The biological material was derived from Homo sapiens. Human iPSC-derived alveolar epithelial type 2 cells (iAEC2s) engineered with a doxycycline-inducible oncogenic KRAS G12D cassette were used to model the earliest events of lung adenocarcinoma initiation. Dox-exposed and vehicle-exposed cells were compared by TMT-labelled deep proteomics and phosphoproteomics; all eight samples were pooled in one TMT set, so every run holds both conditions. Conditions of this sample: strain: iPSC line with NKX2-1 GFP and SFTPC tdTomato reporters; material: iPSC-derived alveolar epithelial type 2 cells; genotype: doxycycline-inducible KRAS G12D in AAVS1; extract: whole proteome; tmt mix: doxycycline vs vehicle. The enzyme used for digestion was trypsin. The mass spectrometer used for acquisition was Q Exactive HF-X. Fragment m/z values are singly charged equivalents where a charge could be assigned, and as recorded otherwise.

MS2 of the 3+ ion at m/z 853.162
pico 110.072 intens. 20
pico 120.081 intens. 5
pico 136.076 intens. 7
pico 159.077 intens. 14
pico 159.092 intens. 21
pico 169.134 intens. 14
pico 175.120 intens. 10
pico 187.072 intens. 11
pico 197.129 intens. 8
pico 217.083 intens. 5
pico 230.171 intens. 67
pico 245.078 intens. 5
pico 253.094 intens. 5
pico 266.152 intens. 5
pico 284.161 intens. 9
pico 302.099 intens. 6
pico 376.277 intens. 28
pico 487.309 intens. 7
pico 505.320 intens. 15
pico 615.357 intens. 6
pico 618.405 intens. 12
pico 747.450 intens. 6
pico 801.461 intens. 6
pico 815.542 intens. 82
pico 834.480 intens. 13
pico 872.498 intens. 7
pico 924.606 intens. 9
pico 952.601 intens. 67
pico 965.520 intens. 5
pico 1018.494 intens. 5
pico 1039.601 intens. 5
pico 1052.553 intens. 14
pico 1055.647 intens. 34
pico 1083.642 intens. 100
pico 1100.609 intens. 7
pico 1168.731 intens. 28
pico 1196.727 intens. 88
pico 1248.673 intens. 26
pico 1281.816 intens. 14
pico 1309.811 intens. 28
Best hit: (tmt)-LK(tmt)DHMLIPVSMSELEK(tmt) (confidence 99%)
PTMs: a TMT 6/10/11-plex tag on the N-terminus, a TMT 6/10/11-plex tag on K2 and a TMT 6/10/11-plex tag on K16
Formula: C106[13C]12H200N23[15N]3O31S2
Theoretical neutral mass: 2556.4628 Da
Share of listed intensity explained: 86%
Backbone bonds with an ion: 12 of 15
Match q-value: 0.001
Protein match: N(G),N(G)-dimethylarginine dimethylaminohydrolase 1 (DDAH1, O94760)
Position in protein: 252-267
Protein's organism: Homo sapiens
Annotation: 110.07 imm H; 169.13 internal-PV-CO; 197.13 internal-PV; 217.08 internal-SE; 230.17 cleaved tag; 253.09 internal-DH; 266.15 internal-PVS-H2O; 284.16 internal-PVS; 376.28 y1; 487.31 y2-H2O; 505.32 y2; 618.41 y3; 747.45 y4; 815.54 b3; 834.48 y5; 924.61 a4; 952.60 b4; 965.52 y6; 1052.55 y7; 1055.65 a5; 1083.64 b5; 1168.73 a6; 1196.73 b6; 1248.67 y9; 1281.82 a7; 1309.81 b7